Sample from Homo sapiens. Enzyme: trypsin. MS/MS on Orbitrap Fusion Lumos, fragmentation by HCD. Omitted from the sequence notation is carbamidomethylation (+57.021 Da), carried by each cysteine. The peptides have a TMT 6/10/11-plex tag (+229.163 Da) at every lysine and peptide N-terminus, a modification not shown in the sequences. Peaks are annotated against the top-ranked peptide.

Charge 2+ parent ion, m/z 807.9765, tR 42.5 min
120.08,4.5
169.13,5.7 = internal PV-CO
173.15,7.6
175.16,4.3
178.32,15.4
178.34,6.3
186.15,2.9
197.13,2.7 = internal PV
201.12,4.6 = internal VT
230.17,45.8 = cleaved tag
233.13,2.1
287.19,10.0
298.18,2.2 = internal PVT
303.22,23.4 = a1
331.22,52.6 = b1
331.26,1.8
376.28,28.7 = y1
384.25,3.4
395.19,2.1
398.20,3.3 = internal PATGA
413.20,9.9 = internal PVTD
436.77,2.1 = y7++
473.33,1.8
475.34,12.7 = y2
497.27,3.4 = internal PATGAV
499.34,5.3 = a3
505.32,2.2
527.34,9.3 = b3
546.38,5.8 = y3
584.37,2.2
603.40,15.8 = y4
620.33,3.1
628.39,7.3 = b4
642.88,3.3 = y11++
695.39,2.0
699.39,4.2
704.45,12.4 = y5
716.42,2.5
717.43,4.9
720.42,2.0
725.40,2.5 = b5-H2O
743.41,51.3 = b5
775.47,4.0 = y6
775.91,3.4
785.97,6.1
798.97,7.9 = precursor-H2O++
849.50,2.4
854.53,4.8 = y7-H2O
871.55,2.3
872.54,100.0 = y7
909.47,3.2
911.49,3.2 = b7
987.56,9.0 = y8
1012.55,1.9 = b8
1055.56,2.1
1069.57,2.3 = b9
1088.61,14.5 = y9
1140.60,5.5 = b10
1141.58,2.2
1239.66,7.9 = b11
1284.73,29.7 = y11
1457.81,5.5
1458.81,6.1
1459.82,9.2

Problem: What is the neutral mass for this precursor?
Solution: It is 1613.938 Da, since (m/z − 1.00728) × 2 gives that value.

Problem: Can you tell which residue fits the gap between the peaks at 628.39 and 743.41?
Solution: Here the gap is 115.02, a match for aspartate (D) with its residue mass of 115.03.

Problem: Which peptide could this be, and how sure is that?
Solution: TPVTDPATGAVK (confidence 99%)

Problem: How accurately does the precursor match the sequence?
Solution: Compared with the calculated m/z (807.9770), the error amounts to -0.6 ppm.

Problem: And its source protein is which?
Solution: Very long-chain specific acyl-CoA dehydrogenase, mitochondrial (ACADVL, P49748), residues 265 to 276.

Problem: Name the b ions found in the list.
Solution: b1, b3, b4, b5, b7, b8, b9, b10 and b11.